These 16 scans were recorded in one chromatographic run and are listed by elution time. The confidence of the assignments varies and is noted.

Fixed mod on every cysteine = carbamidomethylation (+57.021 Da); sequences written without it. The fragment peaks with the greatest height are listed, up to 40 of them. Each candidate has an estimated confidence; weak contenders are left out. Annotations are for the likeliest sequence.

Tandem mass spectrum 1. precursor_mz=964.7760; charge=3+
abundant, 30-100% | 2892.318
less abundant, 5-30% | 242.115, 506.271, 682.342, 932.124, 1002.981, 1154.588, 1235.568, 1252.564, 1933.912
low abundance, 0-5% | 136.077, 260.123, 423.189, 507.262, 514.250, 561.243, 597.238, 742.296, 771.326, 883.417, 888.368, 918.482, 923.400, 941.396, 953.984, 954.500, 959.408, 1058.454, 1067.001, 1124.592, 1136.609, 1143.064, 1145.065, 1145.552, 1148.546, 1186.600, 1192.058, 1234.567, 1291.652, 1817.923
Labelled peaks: 506.271 y4; 1058.454 y9; 1252.564 y11 +PP; 883.417 y16++; 1933.912 y18 +PA; 1002.981 y19++ +A; 1148.546 y21++ +YQ; 1192.058 y22++ +S; 1235.568 y23++ +S; 260.123 b3 +TSA; 423.189 b4 +Y; 888.368 b8; 959.408 b9 +A; 1067.001 b21++; 1154.588 y11-H3PO4; 1234.567 y11-H2O; 1291.652 y12-H3PO4; 918.482 y18-H3PO4++; 953.984 y19-H3PO4++; 1143.064 y22-H3PO4++; 1186.600 y23-H3PO4++; 242.115 b3-H2O; 742.296 b7-H2O; 941.396 b9-H2O; 932.124 parent-H3PO4+++; 2892.318 parent; 514.250 int(PAAHH); 136.077 immonium Y
ID: TSAYSSYQAPAPAAHHPPAQVSS(+79.97)PSFR
Probability correct: 0.75
Other candidates: TSAYSSYQAPAPAAHHPPAQVS(+79.97)SPSFR (0.15)
Too few site-determining ions to place the modification firmly.
Neutral mass: 2891.306 Da

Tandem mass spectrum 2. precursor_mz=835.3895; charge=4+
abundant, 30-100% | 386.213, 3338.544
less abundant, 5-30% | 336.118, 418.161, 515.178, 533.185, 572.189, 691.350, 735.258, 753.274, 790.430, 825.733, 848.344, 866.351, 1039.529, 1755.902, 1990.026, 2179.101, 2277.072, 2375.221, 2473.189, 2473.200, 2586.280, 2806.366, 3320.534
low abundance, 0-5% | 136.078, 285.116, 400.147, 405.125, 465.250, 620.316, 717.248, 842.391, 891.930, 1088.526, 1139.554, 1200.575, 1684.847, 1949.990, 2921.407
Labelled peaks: 386.213 y4; 842.391 y17++; 891.930 y18++ +V; 1088.526 y23++; 2277.072 y24 +T; 2473.189 y26 +PV; 2586.280 y27 +L; 2806.366 y29 +GY; 2921.407 y30 +D; 418.161 b5; 533.185 b6 +D; 753.274 b8 +GY; 866.351 b9 +L; 1684.847 y18-H3PO4; 1755.902 y19-H3PO4; 1949.990 y21-H3PO4; 1039.529 y23-H3PO4++; 2179.101 y24-H3PO4; 2375.221 y26-H3PO4; 285.116 b4-H2O; 400.147 b5-H2O; 515.178 b6-H2O; 572.189 b7-H2O; 735.258 b8-H2O; 848.344 b9-H2O; 3338.544 parent; 336.118 int(DGY); 405.125 int(SSDD); 136.078 immonium Y
ID: AGSSDDGYLPVTGAGHAVGEGGGHQLPARGT(+79.97)PGGR
Probability correct: 0.90
Precursor mass error: +1.9 ppm
Bond coverage: 9 of 34
Neutral mass: 3337.529 Da
Residues the ladder does not order: A1-D5, G7-Y8, P10-V11, G13-A17, G19-T31, P32-R35

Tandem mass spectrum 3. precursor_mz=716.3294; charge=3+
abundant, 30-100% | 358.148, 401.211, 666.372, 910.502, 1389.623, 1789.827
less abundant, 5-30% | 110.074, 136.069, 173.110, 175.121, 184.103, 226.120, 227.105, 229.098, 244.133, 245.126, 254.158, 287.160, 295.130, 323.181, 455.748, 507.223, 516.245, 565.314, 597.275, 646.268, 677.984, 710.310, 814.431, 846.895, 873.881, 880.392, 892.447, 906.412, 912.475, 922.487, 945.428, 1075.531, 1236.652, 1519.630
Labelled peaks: 175.121 y1 +R; 401.211 y3 +PE; 516.245 y4 +D; 846.895 y14++; 1789.827 y15 +P; 229.098 b2 +MP; 358.148 b3 +E; 873.881 b15++
ID: MPEPGTEQYAELERDPER
Probability correct: 0.90
Precursor mass error: +1.2 ppm
Bond coverage: 6 of 17
Neutral mass: 2145.966 Da
Residues the ladder does not order: M1-P2, G5-R14, P16-E17

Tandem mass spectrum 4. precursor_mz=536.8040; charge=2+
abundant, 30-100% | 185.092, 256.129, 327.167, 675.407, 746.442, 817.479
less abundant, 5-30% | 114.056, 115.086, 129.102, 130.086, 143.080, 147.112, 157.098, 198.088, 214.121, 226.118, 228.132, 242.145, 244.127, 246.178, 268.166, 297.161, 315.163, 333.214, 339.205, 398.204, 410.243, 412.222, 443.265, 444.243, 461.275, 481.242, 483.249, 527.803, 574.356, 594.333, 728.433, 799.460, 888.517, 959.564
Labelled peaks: 147.112 y1 +K; 246.178 y2 +V; 333.214 y3 +S; 461.275 y4 +Q; 574.356 y5 +I; 675.407 y6 +T; 746.442 y7 +A; 817.479 y8 +A; 888.517 y9 +A; 959.564 y10 +A; 114.056 b1 +(+42.01)-A; 185.092 b2 +A; 256.129 b3 +A; 327.167 b4 +A; 398.204 b5 +A; 129.102 y1-H2O; 130.086 y1-NH3; 443.265 y4-H2O; 444.243 y4-NH3; 728.433 y7-H2O; 799.460 y8-H2O; 481.242 b6-H2O; 594.333 b7-H2O; 157.098 a2; 228.132 a3; 527.803 parent-H2O++; 115.086 int(AA-CO); 143.080 int(AA); 214.121 int(AAA)
ID: (+42.01)-AAAAATIQSVK
Probability correct: 0.99
Precursor mass error: +1.0 ppm
Bond coverage: 10 of 10
Neutral mass: 1071.593 Da
Residues the ladder does not order: none

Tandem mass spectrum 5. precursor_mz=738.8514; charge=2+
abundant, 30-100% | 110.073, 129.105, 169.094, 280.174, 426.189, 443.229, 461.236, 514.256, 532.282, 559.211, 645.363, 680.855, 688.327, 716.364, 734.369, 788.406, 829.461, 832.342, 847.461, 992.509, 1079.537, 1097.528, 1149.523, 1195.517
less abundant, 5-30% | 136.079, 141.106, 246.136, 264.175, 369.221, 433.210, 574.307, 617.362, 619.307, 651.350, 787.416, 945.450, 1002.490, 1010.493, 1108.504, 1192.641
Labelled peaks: 559.211 y5; 832.342 y8 +SSV; 1108.504 y10 +YL; 1195.517 y11 +S; 369.221 b4; 532.282 b5 +Y; 645.363 b6 +L; 461.236 y5-H3PO4; 734.369 y8-H3PO4; 847.461 y9-H3PO4; 1097.528 y11-H3PO4; 264.175 b3-H2O; 514.256 b5-H2O
ID: APISYLSSVSSAS(+79.97)K
Probability correct: 0.60
Other candidates: APISYLSSVSS(+79.97)ASK (0.15); APISYLSSVS(+79.97)SASK (0.10)
Too few site-determining ions to place the modification firmly.
Neutral mass: 1475.688 Da

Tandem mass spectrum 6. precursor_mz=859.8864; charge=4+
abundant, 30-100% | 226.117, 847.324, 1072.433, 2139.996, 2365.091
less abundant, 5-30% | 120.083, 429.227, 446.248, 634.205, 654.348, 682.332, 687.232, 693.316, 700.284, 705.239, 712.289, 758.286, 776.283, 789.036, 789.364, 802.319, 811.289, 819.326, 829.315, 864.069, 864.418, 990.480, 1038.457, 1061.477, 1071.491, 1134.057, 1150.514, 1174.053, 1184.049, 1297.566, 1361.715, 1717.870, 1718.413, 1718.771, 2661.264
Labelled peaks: 2139.996 y19; 2365.091 y22 +PGA; 789.036 y22+++; 864.069 y24+++ +PQ; 2661.264 y25 +A; 634.205 b6; 705.239 b7 +A; 776.283 b8 +A; 847.324 b9 +A; 1072.433 b11 +PQ; 1297.566 b14 +PGA; 429.227 y4-NH3; 1061.477 y19-H2O++; 1134.057 y22-H3PO4++; 1174.053 y22-H2O++; 687.232 b7-H2O; 712.289 b8-CH4SO; 758.286 b8-H2O; 829.315 b9-H2O; 1038.457 b22-H3PO4++; 819.326 a9; 1718.771 parent++; 226.117 int(PQ); 789.364 y22+++ isotope
ID: AM(+15.99)DGQDAAAPQPGAPPPHPSS(+79.97)PLTQQAM(+15.99)ELEGK
Probability correct: 0.40
Other candidates: AM(+15.99)DGQDAAAPQPGAPPPHPS(+79.97)SPLTQQAM(+15.99)ELEGK (0.10); AM(+15.99)DGQDAAAPQPGAPPPHPSSPLT(+79.97)QQAM(+15.99)ELEGK (0.10)
Too few site-determining ions to place the modification firmly.
Neutral mass: 3435.516 Da

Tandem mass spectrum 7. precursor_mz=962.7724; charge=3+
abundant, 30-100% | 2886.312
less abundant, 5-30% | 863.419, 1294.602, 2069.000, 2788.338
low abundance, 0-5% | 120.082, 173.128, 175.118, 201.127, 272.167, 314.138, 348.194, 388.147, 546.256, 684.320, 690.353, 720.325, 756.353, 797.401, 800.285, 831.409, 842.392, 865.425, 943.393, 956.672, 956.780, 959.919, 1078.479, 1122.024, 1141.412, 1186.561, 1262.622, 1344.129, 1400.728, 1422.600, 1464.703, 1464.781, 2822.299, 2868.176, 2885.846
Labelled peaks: 1464.703 y13; 865.425 y16++ +HGA; 2069.000 y19 +PEL; 1122.024 y21++ +SS; 1186.561 y22++ +E; 201.127 b2 +TV; 348.194 b3 +F; 1422.600 b13; 1400.728 y13-CH4SO; 1294.602 y24-H3PO4++; 1344.129 y25-H3PO4++; 546.256 b5-H3PO4; 720.325 b7-H3PO4; 800.285 b7-H2O; 173.128 a2; 956.780 parent-H2O+++; 2886.312 parent; 120.082 immonium F
ID: TVFS(+79.97)ESSPELHGAPM(+15.99)YDSERIPAAAK
Probability correct: 0.85
Other candidates: TVFSESS(+79.97)PELHGAPM(+15.99)YDSERIPAAAK (0.05)
Too few site-determining ions to place the modification firmly.
Precursor mass error: +0.4 ppm
Bond coverage: 7 of 25
Neutral mass: 2885.295 Da
Residues the ladder does not order: T1-V2, P8-L10, H11-A13, P14-K26

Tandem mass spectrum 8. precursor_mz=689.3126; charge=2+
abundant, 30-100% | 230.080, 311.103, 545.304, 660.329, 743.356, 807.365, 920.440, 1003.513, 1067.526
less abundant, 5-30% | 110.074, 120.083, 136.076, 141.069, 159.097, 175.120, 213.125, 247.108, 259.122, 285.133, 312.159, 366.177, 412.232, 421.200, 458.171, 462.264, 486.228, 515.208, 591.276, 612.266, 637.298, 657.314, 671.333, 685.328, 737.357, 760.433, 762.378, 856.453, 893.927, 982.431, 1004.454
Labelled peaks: 175.120 y1 +R; 545.304 y4 +LQE; 660.329 y5 +D; 807.365 y6 +M(+15.99); 920.440 y7 +L; 1067.526 y8 +F; 311.103 b2 +YM(+15.99); 458.171 b3 +F; 856.453 y7-CH4SO; 1003.513 y8-CH4SO; 247.108 b2-CH4SO; 657.314 parent-CH4SO++; 120.083 immonium F; 136.076 immonium Y
ID: YM(+15.99)FLM(+15.99)DLQER
Probability correct: 0.99
Precursor mass error: +0.1 ppm
Bond coverage: 6 of 9
Neutral mass: 1376.611 Da
Residues the ladder does not order: Y1-M2, L7-E9

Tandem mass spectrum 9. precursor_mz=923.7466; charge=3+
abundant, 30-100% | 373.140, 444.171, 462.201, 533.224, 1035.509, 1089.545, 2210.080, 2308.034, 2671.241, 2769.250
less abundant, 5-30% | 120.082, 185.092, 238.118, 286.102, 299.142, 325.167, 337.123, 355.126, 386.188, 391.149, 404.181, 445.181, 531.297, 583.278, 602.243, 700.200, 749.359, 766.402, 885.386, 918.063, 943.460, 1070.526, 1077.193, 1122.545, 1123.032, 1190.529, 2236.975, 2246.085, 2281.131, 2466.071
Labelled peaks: 749.359 y6; 1089.545 y10; 943.460 y19++; 1035.509 y21++ +PS; 2236.975 y22 +S(+79.97); 2308.034 y23 +A; 2466.071 y25 +SA; 391.149 b4; 533.224 b6 +AA; 2210.080 y23-H3PO4; 2281.131 y24-H3PO4; 286.102 b3-H2O; 373.140 b4-H2O; 444.171 b5-H2O; 602.243 b7-H3PO4; 918.063 parent-NH3+++; 185.092 int(PS); 120.082 immonium F
ID: (+42.01)-SSSSAAS(+79.97)PSPADAAGGEKPTAAPFGSWR
Probability correct: 0.85
Precursor mass error: +3.6 ppm
Bond coverage: 8 of 27
Neutral mass: 2768.218 Da
Residues the ladder does not order: S1-S3, P8-S9, P10-K18, P19-A22, P23-R28

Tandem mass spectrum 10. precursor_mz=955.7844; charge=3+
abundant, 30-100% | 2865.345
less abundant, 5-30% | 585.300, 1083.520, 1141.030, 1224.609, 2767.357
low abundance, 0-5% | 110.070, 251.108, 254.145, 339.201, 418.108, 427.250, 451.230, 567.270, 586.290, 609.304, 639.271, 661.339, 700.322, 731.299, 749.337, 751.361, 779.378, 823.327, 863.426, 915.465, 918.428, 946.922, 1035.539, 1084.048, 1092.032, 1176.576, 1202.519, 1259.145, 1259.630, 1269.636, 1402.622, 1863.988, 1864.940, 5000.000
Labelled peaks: 585.300 y5; 700.322 y6 +D; 1202.519 y10; 1402.622 y12 +SL; 751.361 y13++ +V; 1224.609 y24++; 418.108 b3 +(+42.01)-AHS(+79.97); 1083.520 b21++; 1141.030 b22++ +D; 1259.145 y25-H3PO4++; 1092.032 b22-H3PO4++; 2865.345 parent; 110.070 immonium H
ID: (+42.01)-AHS(+79.97)PGGAAAGRPLVVSLNCLDDPSPER
Probability correct: 0.90
Precursor mass error: +1.3 ppm
Bond coverage: 6 of 26
Neutral mass: 2864.331 Da
Residues the ladder does not order: A1-S3, P4-V14, S16-L17, N18-D21, P23-R27

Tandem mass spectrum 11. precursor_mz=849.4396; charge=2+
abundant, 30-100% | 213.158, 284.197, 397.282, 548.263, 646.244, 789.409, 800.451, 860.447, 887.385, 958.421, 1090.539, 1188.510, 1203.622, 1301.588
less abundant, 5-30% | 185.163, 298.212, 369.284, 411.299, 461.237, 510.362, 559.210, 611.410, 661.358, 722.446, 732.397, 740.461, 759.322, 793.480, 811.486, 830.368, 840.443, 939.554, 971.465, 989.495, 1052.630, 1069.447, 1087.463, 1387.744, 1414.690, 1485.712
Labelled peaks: 559.210 y5; 646.244 y6 +S; 759.322 y7 +I; 830.368 y8 +A; 887.385 y9 +G; 958.421 y10 +A; 1087.463 y11 +E; 1188.510 y12 +T; 1301.588 y13 +L; 1414.690 y14 +L; 1485.712 y15 +A; 213.158 b2 +LV; 284.197 b3 +A; 397.282 b4 +L; 510.362 b5 +L; 611.410 b6 +T; 740.461 b7 +E; 811.486 b8 +A; 939.554 b10 +GA; 1052.630 b11 +I; 461.237 y5-H3PO4; 548.263 y6-H3PO4; 661.358 y7-H3PO4; 732.397 y8-H3PO4; 789.409 y9-H3PO4; 860.447 y10-H3PO4; 989.495 y11-H3PO4; 1069.447 y11-H2O; 1090.539 y12-H3PO4; 1203.622 y13-H3PO4; 1387.744 y15-H3PO4; 722.446 b7-H2O; 793.480 b8-H2O; 185.163 a2; 369.284 a4; 800.451 parent-H3PO4++; 840.443 parent-H2O++; 298.212 int(ALL)
ID: LVALLTEAGAISGSTS(+79.97)K
Probability correct: 0.70
Other candidates: LVALLTEAGAISGST(+79.97)SK (0.20); LVALLTEAGAISGS(+79.97)TSK (0.10)
Too few site-determining ions to place the modification firmly.
Neutral mass: 1696.865 Da

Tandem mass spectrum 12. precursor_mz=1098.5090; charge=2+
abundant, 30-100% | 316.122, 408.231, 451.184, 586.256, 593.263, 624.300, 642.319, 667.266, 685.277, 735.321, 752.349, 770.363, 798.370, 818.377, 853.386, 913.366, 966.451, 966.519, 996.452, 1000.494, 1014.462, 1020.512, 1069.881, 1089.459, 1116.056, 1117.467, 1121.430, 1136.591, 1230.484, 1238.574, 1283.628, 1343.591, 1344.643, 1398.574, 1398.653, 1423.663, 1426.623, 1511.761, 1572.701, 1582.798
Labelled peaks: 408.231 y3 +FNK; 624.300 y5 +SE; 752.349 y6 +Q; 1136.591 y10; 1283.628 y11 +M(+15.99); 642.319 y11++; 1398.653 y12 +D; 1511.761 y13 +L; 1582.798 y14 +A; 451.184 b4; 685.277 b6 +YA; 798.370 b7 +L; 1117.467 b10 +DM(+15.99)G; 1572.701 b14; 735.321 y6-NH3; 667.266 b6-H2O; 1089.459 a10
ID: AYTDYALDM(+15.99)GLITQSEFNK
Probability correct: 0.99
Precursor mass error: -2.6 ppm
Bond coverage: 10 of 18
Neutral mass: 2195.003 Da
Residues the ladder does not order: A1-D4, L11-T13, S15-E16, F17-K19

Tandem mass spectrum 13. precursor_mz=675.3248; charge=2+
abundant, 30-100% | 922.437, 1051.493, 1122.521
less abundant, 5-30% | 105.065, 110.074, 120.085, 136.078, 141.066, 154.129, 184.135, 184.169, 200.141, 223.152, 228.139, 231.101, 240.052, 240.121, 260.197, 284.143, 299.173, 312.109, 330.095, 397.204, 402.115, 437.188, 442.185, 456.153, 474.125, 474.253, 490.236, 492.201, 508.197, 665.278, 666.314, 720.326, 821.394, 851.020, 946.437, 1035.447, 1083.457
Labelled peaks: 260.197 y2 +LK; 821.394 y7; 922.437 y8 +T; 1051.493 y9 +E; 1122.521 y10 +A; 299.173 b3 +NLA; 200.141 a2; 666.314 parent-H2O++; 231.101 int(ET)
ID: NLAETTTEDDLK
Probability correct: 0.90
Precursor mass error: -0.6 ppm
Bond coverage: 5 of 11
Neutral mass: 1348.635 Da
Residues the ladder does not order: N1-L2, T6-D10, L11-K12

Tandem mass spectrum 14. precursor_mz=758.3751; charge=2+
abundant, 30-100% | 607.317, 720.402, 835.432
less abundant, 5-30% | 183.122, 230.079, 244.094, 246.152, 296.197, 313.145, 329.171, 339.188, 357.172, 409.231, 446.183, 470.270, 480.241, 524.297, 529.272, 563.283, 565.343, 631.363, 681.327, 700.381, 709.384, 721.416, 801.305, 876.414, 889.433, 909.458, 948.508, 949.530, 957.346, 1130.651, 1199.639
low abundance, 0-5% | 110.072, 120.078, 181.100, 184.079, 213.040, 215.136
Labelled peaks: 607.317 y5; 720.402 y6 +L; 835.432 y7 +D; 948.508 y8 +I; 681.327 b6; 357.172 b4-H3PO4; 470.270 b5-H3PO4; 709.384 parent-H3PO4++; 120.078 immonium F
ID: LSSS(+79.97)LIDLPTFSR
Probability correct: 0.40
Other candidates: LSS(+79.97)SLIDLPTFSR (0.25); LS(+79.97)SSLIDLPTFSR (0.25)
Too few site-determining ions to place the modification firmly.
Neutral mass: 1514.736 Da

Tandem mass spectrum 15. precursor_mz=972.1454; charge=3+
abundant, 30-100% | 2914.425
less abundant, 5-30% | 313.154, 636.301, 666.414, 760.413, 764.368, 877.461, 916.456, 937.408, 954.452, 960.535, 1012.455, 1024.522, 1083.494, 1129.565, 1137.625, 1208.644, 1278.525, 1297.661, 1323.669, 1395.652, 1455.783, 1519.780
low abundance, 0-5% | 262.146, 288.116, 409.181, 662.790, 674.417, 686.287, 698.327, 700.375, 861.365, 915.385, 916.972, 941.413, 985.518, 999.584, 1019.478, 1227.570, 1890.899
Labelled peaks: 262.146 y2 +SR; 409.181 y3 +M(+15.99); 636.301 y5 +NL; 764.368 y6 +Q; 877.461 y7 +L; 1024.522 y8 +F; 1137.625 y9 +L; 1208.644 y10 +A; 1323.669 y11 +D; 1519.780 y13 +PV; 760.413 y13++; 916.456 y17++; 686.287 b6; 941.413 b9 +PSA; 1012.455 b10 +A; 1083.494 b11 +A; 662.790 b14++ +PSG; 1395.652 b15 +A; 698.327 b15++; 1890.899 b20; 1019.478 b21++ +F; 700.375 y6-CH4SO; 1455.783 y13-CH4SO; 985.518 b11-H3PO4; 1297.661 b15-H3PO4; 2914.425 parent
ID: APPS(+79.97)PRPSAAAPSGAPVDALFLQNLM(+15.99)SR
Probability correct: 0.85
Other candidates: APPSPRPS(+79.97)AAAPSGAPVDALFLQNLM(+15.99)SR (0.05)
Too few site-determining ions to place the modification firmly.
Precursor mass error: -2.2 ppm
Bond coverage: 15 of 27
Neutral mass: 2913.414 Da
Residues the ladder does not order: A1-R6, P7-A9, P12-G14, P16-V17, N24-L25, S27-R28

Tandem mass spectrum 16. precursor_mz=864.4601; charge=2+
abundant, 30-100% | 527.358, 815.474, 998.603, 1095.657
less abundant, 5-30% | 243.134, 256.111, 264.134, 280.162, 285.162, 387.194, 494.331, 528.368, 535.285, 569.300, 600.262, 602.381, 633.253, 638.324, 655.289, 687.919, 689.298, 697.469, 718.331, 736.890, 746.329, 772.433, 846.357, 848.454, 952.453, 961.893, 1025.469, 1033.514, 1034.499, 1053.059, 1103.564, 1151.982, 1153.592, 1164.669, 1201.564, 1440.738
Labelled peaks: 527.358 y5; 697.469 y7 +AV; 998.603 y10 +PGF; 1095.657 y11 +P; 736.890 y14++ +PLS(+79.97); 772.433 y15++ +A; 633.253 b6; 1201.564 b12; 1164.669 y12-H3PO4; 687.919 y14-H3PO4++; 535.285 b6-H3PO4; 815.474 parent-H3PO4++
ID: SPAPLS(+79.97)PPGFAVPLAVK
Probability correct: 0.90
Precursor mass error: -0.2 ppm
Bond coverage: 6 of 16
Neutral mass: 1726.906 Da
Residues the ladder does not order: S1-P2, P4-S6, P8-F10, A11-V12, P13-K17

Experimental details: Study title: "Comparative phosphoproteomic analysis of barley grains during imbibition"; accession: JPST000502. Conditions of this sample: organism: Hordeum vulgare; strain: Golden Promise; material: embryo; extract: phosphopeptide enrichment (HAMMOC, titania). The digesting enzyme was trypsin. Spectrometer: TripleTOF 5600.